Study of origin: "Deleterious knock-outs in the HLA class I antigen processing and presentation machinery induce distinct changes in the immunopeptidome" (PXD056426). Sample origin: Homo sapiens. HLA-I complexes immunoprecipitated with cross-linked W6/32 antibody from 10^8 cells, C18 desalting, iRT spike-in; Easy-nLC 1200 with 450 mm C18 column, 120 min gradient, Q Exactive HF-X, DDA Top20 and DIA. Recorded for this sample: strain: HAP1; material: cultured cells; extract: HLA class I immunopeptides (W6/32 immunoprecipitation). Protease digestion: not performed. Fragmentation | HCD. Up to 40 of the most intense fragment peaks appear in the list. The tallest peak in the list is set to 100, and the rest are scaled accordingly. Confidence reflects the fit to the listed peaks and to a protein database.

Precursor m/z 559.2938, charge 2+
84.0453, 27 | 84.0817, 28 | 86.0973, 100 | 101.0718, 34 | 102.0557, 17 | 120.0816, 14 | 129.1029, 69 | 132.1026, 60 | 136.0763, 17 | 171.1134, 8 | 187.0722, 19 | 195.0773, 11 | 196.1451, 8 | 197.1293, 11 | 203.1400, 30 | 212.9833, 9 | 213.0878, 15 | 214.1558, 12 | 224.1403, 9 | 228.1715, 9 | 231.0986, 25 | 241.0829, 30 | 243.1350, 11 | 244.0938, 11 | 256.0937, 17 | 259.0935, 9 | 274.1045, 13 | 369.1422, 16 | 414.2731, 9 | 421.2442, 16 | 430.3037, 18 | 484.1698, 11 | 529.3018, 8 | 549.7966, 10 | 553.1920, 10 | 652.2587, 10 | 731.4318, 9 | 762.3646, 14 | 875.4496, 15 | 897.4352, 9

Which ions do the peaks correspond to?
y1 132.1026
y2 203.1400
y4 430.3037
y7 731.4318
b2 259.0935
y8-18^2 421.2442
b2-18 241.0829
b3-18 369.1422
b4-18 484.1698
b8-18 897.4352
a1 102.0557
a2 231.0986
int VA 171.1134
int VK 228.1715
int QD 244.0938
int SVKV 414.2731
Imm-E-18 84.0453
Imm-K-17 84.0817
Imm-L/I 86.0973
Imm-Q 101.0718

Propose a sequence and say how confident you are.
{"EEQDSVKVAL": 0.99}

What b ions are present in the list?
b2.

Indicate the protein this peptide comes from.
Putative lipid scramblase CLPTM1 (CLPTM1, O96005), residues 340 to 349.